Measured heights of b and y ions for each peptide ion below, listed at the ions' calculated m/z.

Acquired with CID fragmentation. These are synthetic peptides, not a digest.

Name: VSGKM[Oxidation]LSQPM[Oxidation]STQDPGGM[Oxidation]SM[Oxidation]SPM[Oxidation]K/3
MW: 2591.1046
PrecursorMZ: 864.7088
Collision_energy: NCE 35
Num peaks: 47
372.224 4 b4
391.201 5 y3
458.682 2 y8^2
478.233 5 y4
519.260 1 b5
535.719 66 y10^2
546.265 2 b10^2
589.781 2 b11^2
593.233 10 y11^2
625.268 4 y5
632.344 11 b6
640.305 5 b12^2
657.262 6 y12^2
704.334 9 b13^2
707.786 4 y13^2
712.300 12 y6
719.376 11 b7
751.302 8 y14^2
761.847 60 b14^2
810.374 5 b15^2
824.820 3 y15^2
838.885 6 b16^2
847.434 100 b8
873.346 6 y16^2
916.357 7 y8
937.375 8 y17^2
940.913 4 b18^2
944.487 3 b9
973.379 6 y9
980.891 10 y18^2
984.429 2 b19^2
1057.947 3 b20^2
1070.432 84 y10
1091.522 7 b10
1101.463 8 b21^2
1110.951 3 y20^2
1174.999 2 y21^2
1178.554 4 b11
1185.458 20 y11
1203.509 3 y22^2
1223.507 4 b23^2
1279.602 2 b12
1313.517 3 y12
1407.661 3 b13
1414.565 2 y13
1501.597 2 y14
1522.688 20 b14

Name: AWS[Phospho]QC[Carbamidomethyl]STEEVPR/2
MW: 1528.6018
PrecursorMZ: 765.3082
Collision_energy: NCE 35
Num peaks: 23
258.124 17 b2
272.172 100 y2
365.690 1 y6^2
371.240 47 y3
409.206 4 y7^2
425.122 8 b3
489.221 9 y8^2
500.283 33 y4
553.181 11 b4
629.325 36 y5
636.750 11 y10^2
713.211 23 b5
729.790 14 y11^2
730.373 27 y6
817.405 56 y7
901.291 5 b7
977.436 46 y8
1030.334 6 b8
1105.494 14 y9
1159.376 17 b9
1258.445 42 b10
1272.493 25 y10
1355.497 3 b11

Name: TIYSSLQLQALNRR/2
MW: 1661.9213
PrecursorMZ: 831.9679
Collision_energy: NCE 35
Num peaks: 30
331.220 19 y2
378.202 24 b3
435.767 2 y7^2
445.263 10 y3
465.234 12 b4
499.796 10 y8^2
552.266 19 b5
556.338 36 y9^2
558.347 17 y4
599.854 50 y10^2
629.384 62 y5
643.370 55 y11^2
665.350 21 b6
724.902 100 y12^2
744.912 7 b13^2
757.443 48 y6
781.444 40 y13^2
793.409 36 b7
870.527 36 y7
906.493 33 b8
998.585 19 y8
1034.552 12 b9
1105.589 14 b10
1111.669 17 y9
1198.702 7 y10
1218.673 7 b11
1285.734 12 y11
1332.716 5 b12
1448.797 5 y12
1488.817 86 b13

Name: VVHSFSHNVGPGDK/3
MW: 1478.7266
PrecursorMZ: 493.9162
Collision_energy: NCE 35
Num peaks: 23
147.113 6 y1
199.144 9 b2
336.203 34 b3
343.677 3 y7^2
397.701 31 b7^2
412.206 9 y8^2
416.214 20 y4
423.235 6 b4
454.722 31 b8^2
455.723 49 y9^2
473.235 49 y5
504.257 17 b9^2
529.257 14 y10^2
532.767 9 b10^2
570.303 3 b5
572.304 66 y6
581.294 3 b11^2
609.804 11 b12^2
641.302 100 y12^2
657.336 3 b6
667.318 34 b13^2
686.347 37 y7
690.836 14 y13^2

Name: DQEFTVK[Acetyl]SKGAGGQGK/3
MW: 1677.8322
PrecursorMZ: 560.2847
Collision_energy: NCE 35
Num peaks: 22
244.093 14 b2
351.698 1 y8^2
373.135 8 b3
395.214 4 y9^2
446.236 12 y5
480.267 9 y10^2
489.232 2 b8^2
517.273 3 y6
520.204 5 b4
529.801 8 y11^2
553.280 1 b9^2
574.294 28 y7
580.325 28 y12^2
581.791 3 b10^2
617.309 6 b11^2
621.251 3 b5
653.859 38 y13^2
702.389 4 y8
718.381 100 y14^2
720.320 6 b6
890.425 5 b7
977.457 2 b8

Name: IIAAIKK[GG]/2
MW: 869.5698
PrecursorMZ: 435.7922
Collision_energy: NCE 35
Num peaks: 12
227.175 32 b2
261.156 3 y1
298.213 7 b3
369.250 6 b4
379.250 9 y6^2
389.251 5 y2
482.334 3 b5
502.335 10 y3
573.372 10 y4
610.429 1 b6
644.409 100 y5
757.493 2 y6

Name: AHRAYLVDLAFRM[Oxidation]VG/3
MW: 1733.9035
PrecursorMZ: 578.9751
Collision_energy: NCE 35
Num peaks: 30
183.106 1 b3^2
300.156 2 b5^2
313.160 5 y5^2
322.143 2 y3
348.679 4 y6^2
356.698 4 b6^2
405.221 5 y7^2
406.232 24 b7^2
462.734 4 y8^2
463.746 20 b8^2
478.244 12 y4
512.268 4 y9^2
520.288 100 b9^2
555.806 65 b10^2
568.810 4 y10^2
599.305 2 b5
625.313 44 y5
629.341 16 b11^2
650.342 1 y11^2
696.350 27 y6
707.391 15 b12^2
712.389 5 b6
763.911 1 y13^2
780.909 64 b13^2
809.434 5 y7
811.457 8 b7
830.443 2 b14^2
924.461 8 y8
926.484 6 b8
1039.568 2 b9

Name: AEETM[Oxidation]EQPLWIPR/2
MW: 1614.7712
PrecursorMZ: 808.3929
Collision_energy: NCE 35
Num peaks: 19
272.172 23 y2
385.256 78 y3
431.177 1 b4
571.335 17 y4
578.213 3 b5
643.832 3 y10^2
684.419 2 y5
707.255 6 b6
708.353 3 y11^2
772.874 1 y12^2
781.472 47 y6
835.314 20 b7
909.531 9 y7
1038.573 6 y8
1045.451 14 b9
1185.609 2 y9
1231.530 100 b10
1286.656 2 y10
1344.614 47 b11

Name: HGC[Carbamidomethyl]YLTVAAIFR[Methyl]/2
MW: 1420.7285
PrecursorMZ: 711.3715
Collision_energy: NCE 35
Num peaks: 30
336.203 14 y2
355.118 18 b3
366.660 4 b6^2
396.242 4 y7^2
416.195 14 b7^2
449.287 7 y3
451.713 15 b8^2
452.784 6 y8^2
487.232 8 b9^2
518.182 28 b4
520.324 28 y4
534.316 3 y9^2
543.774 4 b10^2
591.361 69 y5
614.331 12 y10^2
617.308 37 b11^2
631.266 54 b5
642.842 25 y11^2
690.430 60 y6
732.313 14 b6
791.477 77 y7
831.382 25 b7
902.419 14 b8
904.561 58 y8
973.456 8 b9
1067.625 64 y9
1086.540 17 b10
1227.655 100 y10
1233.609 19 b11
1284.677 56 y11

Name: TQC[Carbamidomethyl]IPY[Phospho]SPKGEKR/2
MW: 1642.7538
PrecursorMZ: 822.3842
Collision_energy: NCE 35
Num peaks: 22
303.214 4 y2
390.144 16 b3
489.278 9 y4
503.228 7 b4
571.274 6 y9^2
600.281 1 b5
617.373 1 y5
627.816 2 y10^2
707.831 14 y11^2
714.426 11 y6
735.328 1 b12^2
771.860 2 y12^2
801.458 5 y7
930.343 2 b7
1044.487 3 y8
1141.540 100 y9
1155.490 5 b9
1212.512 1 b10
1254.624 8 y10
1341.554 8 b11
1414.655 3 y11
1469.649 7 b12

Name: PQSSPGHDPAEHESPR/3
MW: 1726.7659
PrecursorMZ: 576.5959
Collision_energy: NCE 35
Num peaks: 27
226.119 8 b2
313.151 5 b3
359.204 13 y3
400.183 3 b4
403.675 12 b8^2
413.196 2 y7^2
461.723 100 y8^2
487.720 1 b10^2
488.246 4 y4
497.235 4 b5
519.236 7 y9^2
552.241 6 b11^2
616.276 3 y11^2
620.771 2 b12^2
625.305 6 y5
664.803 27 y12^2
685.292 5 b13^2
691.316 2 b7
708.319 11 y13^2
728.808 2 b14^2
751.835 58 y14^2
754.348 3 y6
806.343 35 b8
815.864 5 y15^2
922.438 13 y8
1037.465 2 y9
1103.475 1 b11

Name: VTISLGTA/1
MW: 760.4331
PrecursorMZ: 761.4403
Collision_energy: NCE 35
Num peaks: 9
248.124 2 y3
361.208 22 y4
401.239 22 b4
448.240 64 y5
514.324 71 b5
561.324 38 y6
571.345 56 b6
662.372 2 y7
672.393 100 b7